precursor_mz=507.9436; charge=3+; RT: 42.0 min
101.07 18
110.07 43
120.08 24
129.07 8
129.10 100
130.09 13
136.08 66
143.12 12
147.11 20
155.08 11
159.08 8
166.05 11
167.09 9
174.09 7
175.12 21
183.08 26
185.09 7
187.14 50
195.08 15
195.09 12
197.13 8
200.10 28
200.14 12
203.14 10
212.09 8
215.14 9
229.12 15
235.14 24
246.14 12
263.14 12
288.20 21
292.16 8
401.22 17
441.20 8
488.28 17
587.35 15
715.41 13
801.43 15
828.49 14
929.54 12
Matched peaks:
175.12	y1
288.20	y2
488.28	y4
587.35	y5
715.41	y6
828.49	y7
929.54	y8
200.10	b2
183.08	b2-NH3
101.07	Imm-Q
110.07	Imm-H
Plausible peptides: {"AQAQGHTLQVAELR": 0.99}
Monoisotopic mass: 1520.8059 Da; Mass error: +2.0 ppm; Backbone bonds with an ion: 8 of 13; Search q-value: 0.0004; Protein's organism: Equus caballus; Observed mass: 1520.809 Da; Stretches of unproven order: A1-Q2, A3-H6, A11-E12

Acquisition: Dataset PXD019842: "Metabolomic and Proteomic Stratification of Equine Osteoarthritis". Sample from Equus caballus. Recorded for this sample: material: synovial fluid; extract: ProteoMiner depleted. Protease used: trypsin. Acquired on Q Exactive.